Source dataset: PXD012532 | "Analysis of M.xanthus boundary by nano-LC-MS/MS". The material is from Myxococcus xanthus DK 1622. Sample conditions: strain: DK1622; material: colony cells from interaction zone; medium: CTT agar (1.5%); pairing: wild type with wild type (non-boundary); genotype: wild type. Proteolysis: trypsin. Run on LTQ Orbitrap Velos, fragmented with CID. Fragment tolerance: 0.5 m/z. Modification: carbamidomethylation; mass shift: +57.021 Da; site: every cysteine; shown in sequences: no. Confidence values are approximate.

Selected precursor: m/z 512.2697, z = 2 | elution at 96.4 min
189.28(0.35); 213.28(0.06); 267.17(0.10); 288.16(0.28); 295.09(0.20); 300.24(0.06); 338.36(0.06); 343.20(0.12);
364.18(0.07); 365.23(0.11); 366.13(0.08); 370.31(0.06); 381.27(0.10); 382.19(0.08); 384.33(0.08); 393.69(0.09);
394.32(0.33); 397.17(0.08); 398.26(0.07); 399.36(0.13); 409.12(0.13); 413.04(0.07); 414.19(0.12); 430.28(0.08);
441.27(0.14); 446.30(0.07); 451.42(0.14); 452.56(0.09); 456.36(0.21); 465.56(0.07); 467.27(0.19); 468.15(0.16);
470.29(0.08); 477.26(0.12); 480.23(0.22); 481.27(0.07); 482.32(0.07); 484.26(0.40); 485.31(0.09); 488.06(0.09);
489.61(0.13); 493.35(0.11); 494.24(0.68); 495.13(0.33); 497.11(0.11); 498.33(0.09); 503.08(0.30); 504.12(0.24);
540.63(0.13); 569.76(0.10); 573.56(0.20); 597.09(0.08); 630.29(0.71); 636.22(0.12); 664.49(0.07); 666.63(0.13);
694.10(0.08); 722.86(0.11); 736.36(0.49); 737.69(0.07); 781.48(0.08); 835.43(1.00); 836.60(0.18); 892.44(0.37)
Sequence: FFVGGPMVGL
Certainty: 99%
Formula: C50H74N10O11S
Monoisotopic mass: 1022.5259 Da
Share of listed intensity explained: 41%
Bonds covered: 5 of 9
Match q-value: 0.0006
Protein match: Lipoprotein (MXAN_4400, Q1D450)
Organism: Myxococcus xanthus
Measured neutral mass: 1022.525 Da
Specificity: one end was not made by the enzyme
Order not fixed by the main ion series: G4-M7
Marked peaks:
189.28  y2
267.17  a2
288.16  y3
295.09  b2
394.32  b3
480.23  a5
503.08  prec-H2O(2+)
630.29  y7
736.36  b7
835.43  b8
836.60  b8 isotope
892.44  b9